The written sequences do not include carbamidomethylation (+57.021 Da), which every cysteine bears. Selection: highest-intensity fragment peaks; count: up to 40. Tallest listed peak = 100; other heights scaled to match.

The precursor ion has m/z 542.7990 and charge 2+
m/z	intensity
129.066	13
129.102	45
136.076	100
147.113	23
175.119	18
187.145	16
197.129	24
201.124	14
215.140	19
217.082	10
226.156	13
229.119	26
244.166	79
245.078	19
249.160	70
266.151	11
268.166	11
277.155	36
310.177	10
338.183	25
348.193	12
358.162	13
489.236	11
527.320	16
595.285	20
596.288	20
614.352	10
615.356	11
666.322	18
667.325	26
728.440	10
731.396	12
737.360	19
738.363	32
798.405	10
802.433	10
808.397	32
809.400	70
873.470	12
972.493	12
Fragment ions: 147.113 [y1] | 244.166 [y2] | 527.320 [y5] | 614.352 [y6] | 229.119 [b2] | 358.162 [b3] | 129.102 [y1-H2O] | 226.156 [y2-H2O] | 201.124 [a2]
Ranked matches:
- LN[+0.9840]ELSPSVPK, high
PTMs: deamidation on N2; Formula: C48H81N11O17; Mass error: +2.1 ppm; Bonds covered: 6 of 9; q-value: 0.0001; From protein: Large ribosomal subunit protein uL15 (rplO, Q8RIH5); Residues: 3-12; Species: Fusobacterium nucleatum; Residues whose order the peaks leave open: L1-N2, P6-V8

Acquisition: Source species: Fusobacterium nucleatum subsp. nucleatum ATCC 23726. Recorded for this sample: strain: ATCC 23726; material: cells; genome: NZ_CP028109.1. The proteins had been digested by trypsin. Instrument = Orbitrap Fusion; fragmentation = HCD.